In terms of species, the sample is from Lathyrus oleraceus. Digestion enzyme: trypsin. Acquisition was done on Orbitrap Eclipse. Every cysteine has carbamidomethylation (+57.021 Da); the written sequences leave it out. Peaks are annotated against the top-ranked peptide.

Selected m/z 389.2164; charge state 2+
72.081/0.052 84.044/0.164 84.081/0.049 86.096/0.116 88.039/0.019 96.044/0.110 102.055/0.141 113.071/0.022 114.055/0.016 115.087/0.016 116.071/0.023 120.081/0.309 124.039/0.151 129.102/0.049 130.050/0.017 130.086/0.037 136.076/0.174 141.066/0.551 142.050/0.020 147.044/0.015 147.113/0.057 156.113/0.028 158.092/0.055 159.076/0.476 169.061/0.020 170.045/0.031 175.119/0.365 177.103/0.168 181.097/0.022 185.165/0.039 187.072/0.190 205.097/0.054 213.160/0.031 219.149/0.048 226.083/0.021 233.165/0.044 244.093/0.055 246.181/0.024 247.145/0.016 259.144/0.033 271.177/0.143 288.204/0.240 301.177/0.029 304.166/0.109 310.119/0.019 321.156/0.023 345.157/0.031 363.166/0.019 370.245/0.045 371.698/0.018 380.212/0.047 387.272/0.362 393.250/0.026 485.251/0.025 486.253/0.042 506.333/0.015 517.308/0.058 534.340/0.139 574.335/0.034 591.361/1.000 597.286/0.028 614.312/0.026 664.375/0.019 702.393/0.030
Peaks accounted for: 175.119 -> y1 +R, 288.204 -> y2 +L, 387.272 -> y3 +V, 534.340 -> y4 +F, 591.361 -> y5 +G, 187.072 -> b2 +GE, 244.093 -> b3 +G, 158.092 -> y1-NH3, 271.177 -> y2-NH3, 370.245 -> y3-NH3, 574.335 -> y5-NH3, 702.393 -> y6-H2O, 169.061 -> b2-H2O, 226.083 -> b3-H2O, 159.076 -> a2, 380.212 -> prec-H2O^2+, 177.103 -> int. GF-CO, 185.165 -> int. VL-CO, 205.097 -> int. GF, 213.160 -> int. VL, 219.149 -> int. FV-CO, 247.145 -> int. FV, 304.166 -> int. GFV, 72.081 -> imm. V, 84.044 -> imm. E-H2O, 86.096 -> imm. L/I, 102.055 -> imm. E, 120.081 -> imm. F
Putative peptide: GEGFVLR [very high, 99%]
Modifications: none | Calculated monoisotopic mass: 776.4181 Da | Error: +0.2 ppm | Explained intensity: 70% | From protein: DUF7895 domain-containing protein (KIW84_074641, A0A9D4VS05) | Location: 90-96 | Neutral mass: 776.418 Da | Stretches of unproven order: G1-E2